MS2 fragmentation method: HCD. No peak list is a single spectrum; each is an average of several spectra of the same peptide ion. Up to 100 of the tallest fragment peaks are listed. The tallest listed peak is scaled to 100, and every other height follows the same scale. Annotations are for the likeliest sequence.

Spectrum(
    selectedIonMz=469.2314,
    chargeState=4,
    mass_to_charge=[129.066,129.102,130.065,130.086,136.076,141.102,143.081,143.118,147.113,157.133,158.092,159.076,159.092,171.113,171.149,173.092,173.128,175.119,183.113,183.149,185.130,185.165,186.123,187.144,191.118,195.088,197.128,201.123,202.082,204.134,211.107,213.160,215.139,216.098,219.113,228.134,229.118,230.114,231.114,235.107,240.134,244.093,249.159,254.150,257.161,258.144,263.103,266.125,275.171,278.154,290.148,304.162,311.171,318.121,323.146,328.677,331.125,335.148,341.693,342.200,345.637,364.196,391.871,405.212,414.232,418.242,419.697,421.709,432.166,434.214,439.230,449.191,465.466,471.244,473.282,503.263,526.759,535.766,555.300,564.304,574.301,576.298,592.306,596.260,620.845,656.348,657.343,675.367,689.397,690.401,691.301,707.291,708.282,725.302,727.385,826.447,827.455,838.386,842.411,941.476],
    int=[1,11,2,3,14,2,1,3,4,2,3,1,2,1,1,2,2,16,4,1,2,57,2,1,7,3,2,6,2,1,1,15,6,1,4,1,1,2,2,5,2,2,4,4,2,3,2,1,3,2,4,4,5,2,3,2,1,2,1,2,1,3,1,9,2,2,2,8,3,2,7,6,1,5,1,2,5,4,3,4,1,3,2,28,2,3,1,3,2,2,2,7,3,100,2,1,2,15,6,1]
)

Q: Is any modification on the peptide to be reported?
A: Yes. Present: deamidation on N11.

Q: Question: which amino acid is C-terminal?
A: Arginine, i.e. R.

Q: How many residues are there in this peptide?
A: Residue count: 17.

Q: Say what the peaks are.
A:
175.119	y1
418.242	y3
555.300	y4
278.154	y4²⁺
656.348	y5
328.677	y5²⁺
727.385	y6
364.196	y6²⁺
842.411	y7
421.709	y7²⁺
941.476	y8
471.244	y8²⁺
535.766	y9²⁺
592.306	y10²⁺
219.113	b2
290.148	b3
691.301	b7
158.092	y1-NH3
526.759	y9-H2O²⁺
191.118	a2
657.343	y5 isotope

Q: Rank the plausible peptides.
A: AFAASNELEVN(+0.98)ATHKDR
Match confidence: high, 99%

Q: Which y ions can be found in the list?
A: y1, y3, y4, y5, y6, y7, y8, y9 and y10.

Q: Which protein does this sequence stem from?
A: Aconitate hydratase A (acnA, P25516), residues 392 to 408.

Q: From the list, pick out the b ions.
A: b2, b3 and b7.